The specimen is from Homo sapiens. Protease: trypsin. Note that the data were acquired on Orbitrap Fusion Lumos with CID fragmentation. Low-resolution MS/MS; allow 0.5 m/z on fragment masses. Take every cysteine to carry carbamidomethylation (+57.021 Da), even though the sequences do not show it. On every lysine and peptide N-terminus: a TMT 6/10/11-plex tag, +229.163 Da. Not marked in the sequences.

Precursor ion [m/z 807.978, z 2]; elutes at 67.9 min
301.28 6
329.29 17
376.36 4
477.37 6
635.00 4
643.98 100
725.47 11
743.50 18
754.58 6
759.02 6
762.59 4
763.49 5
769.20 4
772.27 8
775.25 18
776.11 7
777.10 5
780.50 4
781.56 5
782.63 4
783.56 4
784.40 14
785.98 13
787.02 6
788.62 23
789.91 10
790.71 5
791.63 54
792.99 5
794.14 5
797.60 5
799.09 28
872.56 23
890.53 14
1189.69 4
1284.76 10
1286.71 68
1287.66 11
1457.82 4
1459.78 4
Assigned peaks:
ion	m/z
y1 +K	376.36
y2 +T	477.37
y5 +ATI	762.59
y6 +Q	890.53
y9 +PSD	1189.69
y10 +P	1286.71
y10^2	643.98
b1 +V	329.29
b5	725.47
y6-18	872.56
y10-18^2	635.00
a1	301.28
precursor-18^2	799.09
y10+i	1287.66
Candidate: VPPSDQATITK
Confidence in the match: 0.98
PTMs: only the fixed ones
Elemental formula: C66[13C]8H125N15[15N]2O22
Explained intensity: 54%
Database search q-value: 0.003
Stretches of unproven order: P3-D5, A7-I9